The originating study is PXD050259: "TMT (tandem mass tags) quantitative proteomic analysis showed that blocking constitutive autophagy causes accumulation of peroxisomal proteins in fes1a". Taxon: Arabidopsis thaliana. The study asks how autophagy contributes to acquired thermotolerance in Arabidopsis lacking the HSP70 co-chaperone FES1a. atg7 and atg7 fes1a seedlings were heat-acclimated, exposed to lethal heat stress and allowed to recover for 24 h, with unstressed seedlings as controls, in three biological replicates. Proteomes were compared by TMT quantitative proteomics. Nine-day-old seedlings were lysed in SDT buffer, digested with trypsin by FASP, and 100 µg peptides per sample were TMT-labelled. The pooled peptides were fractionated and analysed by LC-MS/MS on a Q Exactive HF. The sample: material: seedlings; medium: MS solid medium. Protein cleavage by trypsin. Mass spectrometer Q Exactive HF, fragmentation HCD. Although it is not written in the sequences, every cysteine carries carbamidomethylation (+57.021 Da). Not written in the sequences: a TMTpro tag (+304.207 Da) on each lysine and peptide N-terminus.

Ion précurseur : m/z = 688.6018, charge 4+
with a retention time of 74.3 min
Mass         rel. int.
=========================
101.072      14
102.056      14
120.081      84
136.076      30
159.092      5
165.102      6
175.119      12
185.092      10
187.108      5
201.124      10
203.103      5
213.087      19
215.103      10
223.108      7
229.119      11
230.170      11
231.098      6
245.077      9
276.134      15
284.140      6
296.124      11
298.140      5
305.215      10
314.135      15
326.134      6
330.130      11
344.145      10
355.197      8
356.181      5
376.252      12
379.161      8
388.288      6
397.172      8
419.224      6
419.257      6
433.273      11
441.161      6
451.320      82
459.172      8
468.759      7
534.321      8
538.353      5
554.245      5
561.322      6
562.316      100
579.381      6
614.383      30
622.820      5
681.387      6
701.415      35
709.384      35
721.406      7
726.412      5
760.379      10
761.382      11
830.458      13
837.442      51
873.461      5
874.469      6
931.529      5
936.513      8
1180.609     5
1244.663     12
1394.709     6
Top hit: AGEFQVEDVDIPDTTESYK (prob. 0.99)
Precursor error: -0.1 ppm; Cleavages seen: 11 of 18; Precursor neutral mass: 2750.378 Da; Stretches of unproven order: E7-I11, P12-T15
Annotated peaks:
- y(1) +K, 451.32
- y(2) +Y, 614.38
- y(3) +S, 701.42
- y(4) +E, 830.46
- y(8)++, 622.82
- b(1) +A, 376.25
- b(2) +G, 433.27
- b(3) +E, 562.32
- b(4) +F, 709.38
- b(5) +Q, 837.44
- b(6) +V, 936.51
- a(3), 534.32
- a(4), 681.39
- PD-CO internal, 185.09
- DV-CO internal, 187.11
- VE-CO internal, 201.12
- TT internal, 203.10
- PD internal, 213.09
- DV internal, 215.10
- VE internal, 229.12
- TE internal, 231.10
- ED internal, 245.08
- FQ internal, 276.13
- PDT-H2O internal, 296.12
- PDT internal, 314.14
- VED-H2O internal, 326.13
- DVD internal, 330.13
- VED internal, 344.15
- EDVD internal, 459.17
- imm(Q), 101.07
- imm(E), 102.06
- imm(F), 120.08
- imm(Y), 136.08
- intact tag, 305.22